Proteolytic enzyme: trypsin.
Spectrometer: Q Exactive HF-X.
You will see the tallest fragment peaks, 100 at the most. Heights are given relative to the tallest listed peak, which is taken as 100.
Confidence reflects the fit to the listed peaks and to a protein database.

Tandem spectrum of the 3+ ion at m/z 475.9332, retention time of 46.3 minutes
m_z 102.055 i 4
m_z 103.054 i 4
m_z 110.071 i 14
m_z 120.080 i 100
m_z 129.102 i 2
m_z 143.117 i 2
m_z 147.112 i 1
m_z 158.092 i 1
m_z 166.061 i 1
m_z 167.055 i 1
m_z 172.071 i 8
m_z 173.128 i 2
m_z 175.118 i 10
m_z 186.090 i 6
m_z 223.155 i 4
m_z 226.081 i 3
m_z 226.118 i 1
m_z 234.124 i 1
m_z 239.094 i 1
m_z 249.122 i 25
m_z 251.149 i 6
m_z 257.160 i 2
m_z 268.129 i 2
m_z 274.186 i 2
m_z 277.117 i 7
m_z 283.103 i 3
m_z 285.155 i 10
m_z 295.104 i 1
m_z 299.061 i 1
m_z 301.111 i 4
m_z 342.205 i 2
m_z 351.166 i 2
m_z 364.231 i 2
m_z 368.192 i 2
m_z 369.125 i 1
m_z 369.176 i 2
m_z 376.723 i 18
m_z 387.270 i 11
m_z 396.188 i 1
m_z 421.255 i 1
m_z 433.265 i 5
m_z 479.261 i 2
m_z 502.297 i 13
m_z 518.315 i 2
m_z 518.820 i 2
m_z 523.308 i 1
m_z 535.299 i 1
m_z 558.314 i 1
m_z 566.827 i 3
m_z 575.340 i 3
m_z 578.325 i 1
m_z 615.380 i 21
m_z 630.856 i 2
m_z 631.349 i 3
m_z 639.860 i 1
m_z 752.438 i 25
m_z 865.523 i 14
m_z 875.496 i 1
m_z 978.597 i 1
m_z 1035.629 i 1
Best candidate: FENGLLHIDLVR (prob. 99%)
Precursor error: +0.1 ppm; Neutral mass: 1424.778 Da; Residues whose order the peaks leave open: none
Interpreted peaks:
* 120.080 = Imm-F
* 752.438 = y6
* 249.122 = a2
* 615.380 = y5
* 376.723 = y6 2+
* 865.523 = y7
* 110.071 = Imm-H
* 502.297 = y4
* 387.270 = y3
* 285.155 = int. NGL
* 175.118 = y1
* 172.071 = int. NG
* 277.117 = b2
* 251.149 = int. LH
* 433.265 = y7 2+
* 102.055 = Imm-E
* 223.155 = int. LH-CO
* 301.111 = int. ENG
* 575.340 = y10 2+
* 631.349 = y11-NH3 2+
* 283.103 = int. ENG-H2O
* 566.827 = y10-NH3 2+
* 257.160 = y2-NH3
* 518.820 = y9 2+ isotope
* 630.856 = y11-H2O 2+
* 518.315 = y9 2+
* 364.231 = int. LLH
* 274.186 = y2
* 479.261 = int. LHID
* 158.092 = y1-NH3
* 639.860 = y11 2+
* 978.597 = y8
* 1035.629 = y9
* 421.255 = int. GLLH